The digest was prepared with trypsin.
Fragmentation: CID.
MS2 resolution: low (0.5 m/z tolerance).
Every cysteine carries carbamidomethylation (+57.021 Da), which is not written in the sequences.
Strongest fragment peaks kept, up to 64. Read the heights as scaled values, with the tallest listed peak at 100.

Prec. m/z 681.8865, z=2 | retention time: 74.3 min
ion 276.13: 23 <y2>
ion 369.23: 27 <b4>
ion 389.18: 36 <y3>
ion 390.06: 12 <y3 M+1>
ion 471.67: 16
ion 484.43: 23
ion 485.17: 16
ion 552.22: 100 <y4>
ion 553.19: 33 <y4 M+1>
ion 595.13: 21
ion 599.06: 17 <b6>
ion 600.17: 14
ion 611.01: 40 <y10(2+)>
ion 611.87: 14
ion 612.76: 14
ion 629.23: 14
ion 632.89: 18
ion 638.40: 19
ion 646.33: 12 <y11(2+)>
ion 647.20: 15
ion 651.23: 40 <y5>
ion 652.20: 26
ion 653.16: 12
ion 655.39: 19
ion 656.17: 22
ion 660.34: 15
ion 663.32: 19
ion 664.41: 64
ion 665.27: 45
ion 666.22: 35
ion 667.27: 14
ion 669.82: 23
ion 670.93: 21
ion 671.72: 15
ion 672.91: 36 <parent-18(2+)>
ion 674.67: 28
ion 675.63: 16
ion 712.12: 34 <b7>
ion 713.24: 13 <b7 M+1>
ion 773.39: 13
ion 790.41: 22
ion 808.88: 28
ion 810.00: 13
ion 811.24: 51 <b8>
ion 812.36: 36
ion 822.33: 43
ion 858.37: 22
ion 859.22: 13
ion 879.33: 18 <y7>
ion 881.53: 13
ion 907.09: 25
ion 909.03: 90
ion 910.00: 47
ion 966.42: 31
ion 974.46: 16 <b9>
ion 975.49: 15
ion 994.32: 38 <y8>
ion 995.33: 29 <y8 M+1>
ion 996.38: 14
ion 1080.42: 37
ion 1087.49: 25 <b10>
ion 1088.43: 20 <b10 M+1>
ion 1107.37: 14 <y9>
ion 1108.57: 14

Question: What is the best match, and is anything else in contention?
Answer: AALLDDIVYITR, confident